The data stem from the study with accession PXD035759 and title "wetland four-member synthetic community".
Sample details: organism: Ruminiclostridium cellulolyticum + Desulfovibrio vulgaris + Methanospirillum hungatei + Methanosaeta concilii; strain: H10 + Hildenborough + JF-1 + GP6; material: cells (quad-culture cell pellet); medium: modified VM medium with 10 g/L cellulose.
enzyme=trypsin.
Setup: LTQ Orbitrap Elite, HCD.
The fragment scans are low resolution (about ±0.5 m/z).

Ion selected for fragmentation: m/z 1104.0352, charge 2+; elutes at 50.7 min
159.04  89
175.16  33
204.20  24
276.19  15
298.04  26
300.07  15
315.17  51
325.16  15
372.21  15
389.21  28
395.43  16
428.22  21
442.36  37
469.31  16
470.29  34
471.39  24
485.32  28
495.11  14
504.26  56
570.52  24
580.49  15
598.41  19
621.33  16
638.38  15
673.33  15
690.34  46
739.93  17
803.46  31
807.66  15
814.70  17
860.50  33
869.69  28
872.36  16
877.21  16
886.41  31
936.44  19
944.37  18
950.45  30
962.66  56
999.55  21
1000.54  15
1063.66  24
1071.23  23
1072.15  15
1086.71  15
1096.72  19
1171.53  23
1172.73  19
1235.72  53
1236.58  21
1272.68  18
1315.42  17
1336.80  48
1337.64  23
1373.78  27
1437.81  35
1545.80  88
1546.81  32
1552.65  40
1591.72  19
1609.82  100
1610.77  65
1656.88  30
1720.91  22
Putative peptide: LGIWQGDTTGDLM[Oxidation]LGEDLTR 0.99
Modifications: oxidation on M13
Formula: C94H151N25O34S
Precursor error: -0.8 ppm
Cleavages seen: 15 of 19
Taxon: Ruminiclostridium cellulolyticum
Termini: one end was not made by the enzyme
Stretches of unproven order: L1-I3, G10-D11, G15-E16
Explained peaks: immonium W = 159.04; y1 = 175.16; y2 = 276.19; y3-NH3 = 372.21; y3 = 389.21; b4 = 470.29; y4 = 504.26; b5-H2O = 580.49; b5 = 598.41; b6-NH3 = 638.38; y6-NH3 = 673.33; y6 = 690.34; y7 = 803.46; y16++ = 869.69; y8 = 950.45; y17++ = 962.66; y9 = 1063.66; y11 = 1235.72; y11 M+1 = 1236.58; y12 = 1336.80; y12 M+1 = 1337.64; y13 = 1437.81; y14 = 1552.65; y15-H2O = 1591.72; y15 = 1609.82; y15 M+1 = 1610.77